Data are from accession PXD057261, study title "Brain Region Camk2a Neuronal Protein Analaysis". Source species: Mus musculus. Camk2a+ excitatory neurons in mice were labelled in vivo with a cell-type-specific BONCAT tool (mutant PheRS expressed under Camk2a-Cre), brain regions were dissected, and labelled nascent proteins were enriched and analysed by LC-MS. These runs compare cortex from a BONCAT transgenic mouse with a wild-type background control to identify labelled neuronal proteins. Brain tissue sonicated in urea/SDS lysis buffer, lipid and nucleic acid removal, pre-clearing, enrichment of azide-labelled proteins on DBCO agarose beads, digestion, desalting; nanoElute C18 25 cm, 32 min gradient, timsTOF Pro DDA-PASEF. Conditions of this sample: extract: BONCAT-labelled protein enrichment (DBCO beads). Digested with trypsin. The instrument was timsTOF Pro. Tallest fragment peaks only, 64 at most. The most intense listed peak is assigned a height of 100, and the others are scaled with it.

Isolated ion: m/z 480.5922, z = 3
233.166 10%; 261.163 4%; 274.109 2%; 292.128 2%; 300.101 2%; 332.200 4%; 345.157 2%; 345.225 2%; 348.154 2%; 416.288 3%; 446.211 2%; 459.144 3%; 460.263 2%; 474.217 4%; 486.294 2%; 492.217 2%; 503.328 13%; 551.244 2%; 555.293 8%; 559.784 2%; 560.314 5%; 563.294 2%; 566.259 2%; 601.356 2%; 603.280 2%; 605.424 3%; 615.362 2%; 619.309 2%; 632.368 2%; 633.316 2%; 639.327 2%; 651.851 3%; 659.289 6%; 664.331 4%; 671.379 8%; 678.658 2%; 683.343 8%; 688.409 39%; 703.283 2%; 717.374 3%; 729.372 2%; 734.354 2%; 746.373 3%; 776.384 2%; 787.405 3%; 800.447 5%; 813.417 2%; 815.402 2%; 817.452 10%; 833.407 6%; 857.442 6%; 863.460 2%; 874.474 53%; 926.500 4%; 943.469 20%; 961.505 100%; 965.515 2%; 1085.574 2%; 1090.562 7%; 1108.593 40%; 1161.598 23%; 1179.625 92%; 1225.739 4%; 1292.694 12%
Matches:
* FIAFSGEGQSLRK, probability 0.99
Formula: C65H102N18O19
Mass error: -1.5 ppm
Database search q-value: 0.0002
From protein: Ubiquitin recognition factor in ER-associated degradation protein 1 (Ufd1, P70362)
Location: 290-302
Annotation: y4+ at 503.328, y6+ +GQ at 688.409, y7+ +E at 817.452, y8+ +G at 874.474, y9+ +S at 961.505, y11+ +AF at 1179.625, y12+ +I at 1292.694, b2+ +FI at 261.163, b3+ +A at 332.200, y6-NH3+ at 671.379, y8-NH3+ at 857.442, y10-H2O+ at 1090.562, y11-H2O+ at 1161.598, b7-H2O+ at 734.354, a2+ at 233.166, internal FSG at 292.128